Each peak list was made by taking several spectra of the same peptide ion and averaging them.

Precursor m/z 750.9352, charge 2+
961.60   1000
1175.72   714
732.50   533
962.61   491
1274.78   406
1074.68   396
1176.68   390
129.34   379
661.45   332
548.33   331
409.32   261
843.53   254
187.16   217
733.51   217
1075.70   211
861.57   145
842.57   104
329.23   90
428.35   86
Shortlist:
1) ILVTLTQALDSQAK [99%]
PTMs: none | Formula: C66H117N17O22 | Cleavages seen: 7 of 13 | Residues whose order the peaks leave open: T6-Q7, D10-K14
Peaks accounted for:
961.60   1000 <y9>
1175.72   714 <y11>
732.50   533 <y7>
962.61   491 <y9 13C>
1274.78   406 <y12>
1074.68   396 <y10>
1176.68   390 <y11 13C>
129.34   379 <unknown>
661.45   332 <y6>
548.33   331 <y5>
409.32   261 <b4-H2O>
843.53   254 <y8-NH3>
187.16   217 <unknown>
733.51   217 <y7 13C>
1075.70   211 <y10 13C>
861.57   145 <unknown>
842.57   104 <y8-H2O>
329.23   90 <y3-NH3>
428.35   86 <unknown>

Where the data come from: The analysed material came from Zea mays. Fragmentation type: HCD. Expect fragment mass errors of up to 0.5 m/z.